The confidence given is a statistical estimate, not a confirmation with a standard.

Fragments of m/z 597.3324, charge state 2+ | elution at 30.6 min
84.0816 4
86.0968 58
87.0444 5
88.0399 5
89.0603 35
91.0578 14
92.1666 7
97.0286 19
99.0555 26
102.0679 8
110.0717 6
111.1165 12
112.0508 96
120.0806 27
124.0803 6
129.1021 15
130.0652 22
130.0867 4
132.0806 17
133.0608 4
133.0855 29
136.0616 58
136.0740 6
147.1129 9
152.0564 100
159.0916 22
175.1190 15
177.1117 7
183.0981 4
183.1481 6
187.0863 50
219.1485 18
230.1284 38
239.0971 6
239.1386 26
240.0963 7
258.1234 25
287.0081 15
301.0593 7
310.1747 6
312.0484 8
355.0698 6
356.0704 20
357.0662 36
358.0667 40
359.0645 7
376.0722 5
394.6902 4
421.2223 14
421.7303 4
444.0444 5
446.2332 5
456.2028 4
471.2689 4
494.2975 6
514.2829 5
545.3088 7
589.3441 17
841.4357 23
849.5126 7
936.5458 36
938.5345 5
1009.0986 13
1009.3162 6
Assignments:
m/z 84.0816: imm. K-NH3
m/z 86.0968: imm. L/I
m/z 129.1021: y1-H2O
m/z 130.0867: y1-NH3
m/z 136.0740: imm. Y
m/z 147.1129: y1
m/z 159.0916: imm. W
m/z 230.1284: a2
m/z 258.1234: b2
m/z 310.1747: y2
m/z 494.2975: y4
m/z 849.5126: y7
m/z 936.5458: y8
Best hit: AWSELLALYK, 99%
Modifications: none | Molecular formula: C58H88N12O15 | Precursor mass error: +0.9 ppm | Cleavages seen: 5 of 9 | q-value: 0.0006 | Source protein: Carboxymethylenebutenolidase (CCNA_02443, A0A0H3C9S8) | Residues: 274-283 | Precursor neutral mass: 1192.650 Da | Residues the ladder does not order: A1-W2, E4-L6, A7-L8

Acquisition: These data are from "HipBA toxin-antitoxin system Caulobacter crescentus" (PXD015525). Sample organism: Caulobacter vibrioides NA1000. Cells lysed by pressure disruption, TCA/acetone protein precipitation, Lys-C/trypsin digestion, SCX fractionation, Fe-IMAC phosphopeptide enrichment; nano-LC C18 reversed phase, Q Exactive data-dependent MS/MS, positive mode. Conditions of this sample: strain: NA1000; material: cells; genotype: wild type; time: exponential phase; medium: PYE; extract: SCX fraction, IMAC phosphopeptide enrichment. Cleaved with trypsin. Acquisition details: instrument Q Exactive, fragmentation HCD.